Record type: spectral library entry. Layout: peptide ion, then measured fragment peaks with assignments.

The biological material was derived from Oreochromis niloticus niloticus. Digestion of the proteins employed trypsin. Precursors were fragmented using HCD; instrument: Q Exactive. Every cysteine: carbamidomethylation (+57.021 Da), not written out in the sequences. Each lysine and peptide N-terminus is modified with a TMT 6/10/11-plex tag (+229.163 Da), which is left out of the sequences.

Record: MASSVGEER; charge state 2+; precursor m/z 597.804
-----
102.0554 18% = E immonium
110.0718 13%
112.0874 7% = R-NH3 immonium
116.0709 8%
158.0926 19% = y1-NH3+
167.0561 5%
175.1194 72% = y1+
187.0715 7% = int(GE)
188.1598 14%
226.1189 5%
229.1670 4%
230.1704 100% = tag ion
269.1244 5%
273.2117 6%
287.1346 7% = y2-NH3+
301.2077 7%
304.1621 58% = y2+
331.2180 6%
333.2164 6% = a1+
361.2115 22% = b1+
376.2773 11%
397.9904 4%
432.2482 16% = b2+
505.3183 12%
519.2814 5% = b3+
565.3292 8%
588.7971 6% = parent-H2O++
606.3116 32% = b4+
677.3890 4% = a5+
689.3371 4%
705.3798 15% = b5+
762.4034 18% = b6+
834.3945 17% = y8+
863.4464 6% = a7+
891.4459 28% = b7+
1018.4595 4%
1019.4489 6%
1020.4796 6% = b8+
1036.4712 90%
1038.5038 26%
-----
Chance of being right: 99%